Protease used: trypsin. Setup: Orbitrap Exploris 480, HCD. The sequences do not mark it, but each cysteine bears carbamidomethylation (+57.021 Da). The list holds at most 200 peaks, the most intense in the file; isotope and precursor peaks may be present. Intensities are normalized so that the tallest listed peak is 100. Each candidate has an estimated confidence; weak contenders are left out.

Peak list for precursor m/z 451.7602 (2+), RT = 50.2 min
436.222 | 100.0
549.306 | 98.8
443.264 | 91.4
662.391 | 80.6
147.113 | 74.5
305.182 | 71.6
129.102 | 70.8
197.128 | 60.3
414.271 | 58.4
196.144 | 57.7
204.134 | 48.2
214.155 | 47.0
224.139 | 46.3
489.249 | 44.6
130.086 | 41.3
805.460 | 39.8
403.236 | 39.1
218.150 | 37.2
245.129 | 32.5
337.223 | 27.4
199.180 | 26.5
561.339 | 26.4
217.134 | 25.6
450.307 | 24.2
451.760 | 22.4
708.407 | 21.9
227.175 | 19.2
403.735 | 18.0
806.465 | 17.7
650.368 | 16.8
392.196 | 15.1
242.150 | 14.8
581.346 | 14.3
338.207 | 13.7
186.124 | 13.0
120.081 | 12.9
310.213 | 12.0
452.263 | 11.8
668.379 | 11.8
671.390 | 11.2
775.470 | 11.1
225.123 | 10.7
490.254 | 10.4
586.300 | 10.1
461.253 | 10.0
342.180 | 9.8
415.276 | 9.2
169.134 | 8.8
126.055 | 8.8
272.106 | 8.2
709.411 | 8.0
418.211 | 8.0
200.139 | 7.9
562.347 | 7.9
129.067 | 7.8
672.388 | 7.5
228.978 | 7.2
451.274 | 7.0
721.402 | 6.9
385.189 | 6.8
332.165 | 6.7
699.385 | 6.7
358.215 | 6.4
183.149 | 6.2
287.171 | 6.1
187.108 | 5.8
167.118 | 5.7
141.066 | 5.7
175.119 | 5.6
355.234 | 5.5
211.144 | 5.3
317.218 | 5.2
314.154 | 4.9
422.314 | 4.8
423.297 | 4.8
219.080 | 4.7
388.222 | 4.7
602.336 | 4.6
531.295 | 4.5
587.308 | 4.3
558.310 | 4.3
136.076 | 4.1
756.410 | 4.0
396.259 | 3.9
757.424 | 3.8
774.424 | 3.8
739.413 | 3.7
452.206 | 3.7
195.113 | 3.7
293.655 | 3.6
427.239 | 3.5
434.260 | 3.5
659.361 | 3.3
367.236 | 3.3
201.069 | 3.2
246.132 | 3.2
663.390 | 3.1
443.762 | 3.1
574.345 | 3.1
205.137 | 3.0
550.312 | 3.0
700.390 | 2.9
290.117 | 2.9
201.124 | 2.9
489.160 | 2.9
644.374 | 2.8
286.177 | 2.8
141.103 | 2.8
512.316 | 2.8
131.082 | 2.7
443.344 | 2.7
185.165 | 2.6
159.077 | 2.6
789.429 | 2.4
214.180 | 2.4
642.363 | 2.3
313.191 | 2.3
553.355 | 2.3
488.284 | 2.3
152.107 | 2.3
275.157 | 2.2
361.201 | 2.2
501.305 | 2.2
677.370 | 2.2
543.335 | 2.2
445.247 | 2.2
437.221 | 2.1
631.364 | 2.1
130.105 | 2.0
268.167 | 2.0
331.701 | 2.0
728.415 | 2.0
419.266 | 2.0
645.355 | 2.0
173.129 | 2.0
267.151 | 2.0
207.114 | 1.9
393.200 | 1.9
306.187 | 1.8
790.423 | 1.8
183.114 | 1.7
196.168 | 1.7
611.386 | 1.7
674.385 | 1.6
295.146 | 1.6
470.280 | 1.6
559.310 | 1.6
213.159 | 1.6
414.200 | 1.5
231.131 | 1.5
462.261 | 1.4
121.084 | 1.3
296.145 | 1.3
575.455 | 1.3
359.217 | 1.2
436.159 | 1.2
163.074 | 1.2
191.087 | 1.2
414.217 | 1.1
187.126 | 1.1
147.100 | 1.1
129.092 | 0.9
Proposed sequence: PPFFPIGK (99%)
Mods: none
Elemental formula: C47H67N9O9
Stretches of unproven order: none
Ions assigned: 147.113: y1 | 204.134: y2 | 317.218: y3 | 414.271: y4 | 561.339: y5 | 708.407: y6 | 805.460: y7 | 403.236: y7^2 | 195.113: b2 | 342.180: b3 | 489.249: b4 | 586.300: b5 | 699.385: b6 | 756.410: b7 | 129.102: y1-18 | 130.086: y1-17 | 186.124: y2-18 | 187.108: y2-17 | 396.259: y4-18 | 167.118: a2 | 461.253: a4 | 558.310: a5 | 671.390: a6 | 728.415: a7 | 451.760: precursor^2 | 268.167: PIG internal | 358.215: FPI internal | 392.196: PFF internal | 602.336: PFFPI internal | 120.081: immonium F | 121.084: immonium F 13C | 130.105: y1-18 13C | 187.126: y2-18 13C | 205.137: y2 13C | 359.217: FPI internal 13C | 393.200: PFF internal 13C | 403.735: y7^2 13C | 415.276: y4 13C | 452.263: precursor^2 13C | 462.261: a4 13C | 490.254: b4 13C | 559.310: a5 13C | 562.347: y5 13C | 587.308: b5 13C | 672.388: a6 13C | 700.390: b6 13C | 709.411: y6 13C | 806.465: y7 13C